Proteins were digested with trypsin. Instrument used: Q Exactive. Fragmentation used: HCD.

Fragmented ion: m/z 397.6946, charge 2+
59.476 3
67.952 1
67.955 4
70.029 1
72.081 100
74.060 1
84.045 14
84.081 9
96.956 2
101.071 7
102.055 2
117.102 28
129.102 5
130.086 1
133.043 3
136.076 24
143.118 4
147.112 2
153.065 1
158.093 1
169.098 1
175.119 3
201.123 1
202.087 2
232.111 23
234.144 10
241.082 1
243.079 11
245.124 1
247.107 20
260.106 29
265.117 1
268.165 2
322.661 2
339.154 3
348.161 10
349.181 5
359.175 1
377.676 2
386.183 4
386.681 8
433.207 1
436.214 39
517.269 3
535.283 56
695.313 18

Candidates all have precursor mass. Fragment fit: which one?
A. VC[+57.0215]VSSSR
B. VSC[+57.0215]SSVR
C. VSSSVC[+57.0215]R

A fits best.

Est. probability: 99%
Annotated peaks: [(72.081, "imm(V)"), (133.043, "imm(C(cam))"), (158.093, "y(1)-NH3"), (175.119, "y(1)"), (232.111, "a(2)"), (245.124, "y(2)-NH3"), (260.106, "b(2)"), (339.154, "y(6)-H2O^2"), (348.161, "y(6)^2"), (349.181, "y(3)"), (359.175, "b(3)"), (436.214, "y(4)"), (517.269, "y(5)-H2O"), (535.283, "y(5)"), (695.313, "y(6)")]